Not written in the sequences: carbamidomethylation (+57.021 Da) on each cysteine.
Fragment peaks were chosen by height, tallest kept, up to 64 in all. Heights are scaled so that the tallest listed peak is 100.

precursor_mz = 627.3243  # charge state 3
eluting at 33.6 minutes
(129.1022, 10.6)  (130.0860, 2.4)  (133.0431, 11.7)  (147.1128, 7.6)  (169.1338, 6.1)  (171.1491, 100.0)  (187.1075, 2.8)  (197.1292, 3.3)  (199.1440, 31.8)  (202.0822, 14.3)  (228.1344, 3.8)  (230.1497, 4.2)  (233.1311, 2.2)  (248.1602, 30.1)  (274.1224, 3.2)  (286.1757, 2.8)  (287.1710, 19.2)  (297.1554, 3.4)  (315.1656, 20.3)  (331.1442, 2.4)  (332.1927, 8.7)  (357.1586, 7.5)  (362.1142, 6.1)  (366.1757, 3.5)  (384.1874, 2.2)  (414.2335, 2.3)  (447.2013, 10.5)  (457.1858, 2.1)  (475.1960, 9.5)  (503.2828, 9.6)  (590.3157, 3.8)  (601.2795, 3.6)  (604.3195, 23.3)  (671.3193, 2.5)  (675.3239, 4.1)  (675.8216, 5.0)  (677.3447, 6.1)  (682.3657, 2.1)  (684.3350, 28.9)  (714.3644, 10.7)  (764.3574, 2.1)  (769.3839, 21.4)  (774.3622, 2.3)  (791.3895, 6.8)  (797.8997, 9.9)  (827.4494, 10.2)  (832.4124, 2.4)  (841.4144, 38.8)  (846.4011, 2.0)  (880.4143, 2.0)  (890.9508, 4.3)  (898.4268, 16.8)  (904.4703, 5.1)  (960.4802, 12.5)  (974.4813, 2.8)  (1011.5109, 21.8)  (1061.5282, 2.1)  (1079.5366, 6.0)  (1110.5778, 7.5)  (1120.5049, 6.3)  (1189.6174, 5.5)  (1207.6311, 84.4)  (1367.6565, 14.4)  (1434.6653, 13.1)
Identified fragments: 147.1128 (y1 +K); 248.1602 (y2 +T); 769.3839 (y6); 898.4268 (y7 +E); 1011.5109 (y8 +L); 1110.5778 (y9 +V); 1207.6311 (y10 +P); 604.3195 (y10^2); 1367.6565 (y11 +C); 684.3350 (y11^2); 797.8997 (y14^2 +GGL); 841.4144 (y15^2 +S); 890.9508 (y16^2 +V); 199.1440 (b2 +VV); 286.1757 (b3 +S); 129.1022 (y1-H2O); 130.0860 (y1-NH3); 230.1497 (y2-H2O); 880.4143 (y7-H2O); 1189.6174 (y10-H2O); 675.3239 (y11-H2O^2); 675.8216 (y11-NH3^2); 832.4124 (y15-H2O^2); 171.1491 (a2); 169.1338 (internal PV-CO); 187.1075 (internal VS); 197.1292 (internal PV); 202.0822 (internal SGG); 228.1344 (internal GGL); 274.1224 (internal LC); 315.1656 (internal SGGL); 331.1442 (internal GLC); 357.1586 (internal CPV); 133.0431 (Imm-C(cam))
Suggested sequence: VVSGGLCPVLESRYDTK 99%
Formula: C81H134N22O27S
Calculated monoisotopic mass: 1878.9509 Da
Precursor error: +0.1 ppm
Cleavages seen: 11 of 16
Measured neutral mass: 1878.951 Da

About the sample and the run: Conditions of this sample: run type: standard. Fragmentation was carried out by HCD. No biological sample was used; the peptides were synthesised.